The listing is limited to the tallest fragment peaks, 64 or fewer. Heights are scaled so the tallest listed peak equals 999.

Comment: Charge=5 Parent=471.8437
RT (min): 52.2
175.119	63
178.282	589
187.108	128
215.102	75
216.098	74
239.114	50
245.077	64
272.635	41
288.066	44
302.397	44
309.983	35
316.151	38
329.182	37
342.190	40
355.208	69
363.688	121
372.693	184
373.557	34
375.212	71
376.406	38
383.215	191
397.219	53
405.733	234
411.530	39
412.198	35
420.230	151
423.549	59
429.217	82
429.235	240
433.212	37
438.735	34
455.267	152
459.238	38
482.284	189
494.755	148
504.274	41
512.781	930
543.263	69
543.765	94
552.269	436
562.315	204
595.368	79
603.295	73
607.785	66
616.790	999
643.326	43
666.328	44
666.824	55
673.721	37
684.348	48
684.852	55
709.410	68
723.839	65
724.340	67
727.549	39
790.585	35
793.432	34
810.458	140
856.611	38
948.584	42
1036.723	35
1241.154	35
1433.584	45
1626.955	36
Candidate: HTAPHVTLMDEVDVTNLVAHR (firm)
PTMs: none
Chemical formula: C101H163N31O32S
Monoisotopic mass: 2354.1801 Da
Precursor error: +0.8 ppm
Cleavages seen: 16 of 20
Taxon: Bacillus subtilis
Stretches of unproven order: H1-T2, A3-H5, A19-H20
Peaks accounted for:
175.119	y1
187.108	int. VD-28
215.102	int. VD
216.098	int. TN
239.114	b2
245.077	int. DE
272.635	b5^2
316.151	int. DVT
329.182	int. TNL
342.190	y9^3
355.208	y6^2
363.688	b7-18^2
372.693	b7^2
375.212	y10^3
383.215	y3
397.219	y7-17^2
405.733	y7^2
411.530	b11^3
420.230	b8-18^2
429.235	b8^2
455.267	y8^2
482.284	y4
494.755	b9^2
512.781	y9^2
543.263	b10-18^2
552.269	b10^2
562.315	y10^2
595.368	y5
607.785	b11-18^2
616.790	b11^2
643.326	b6
666.328	b12^2
666.824	b12^2 13C
684.348	y12^2
684.852	y12^2 13C
709.410	y6
723.839	b13^2
724.340	b13^2 13C
793.432	y7-17
810.458	y7

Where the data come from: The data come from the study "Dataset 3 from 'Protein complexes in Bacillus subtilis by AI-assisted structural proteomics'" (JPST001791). Species: Bacillus subtilis subsp. subtilis str. 168. Sample details: strain: 168; material: cells, soluble proteome; treatment: in-cell crosslinking with DSSO; extract: crosslinked peptides enriched by cation exchange and size exclusion chromatography. Enzyme: trypsin. The mass spectrometer was Orbitrap Fusion Lumos.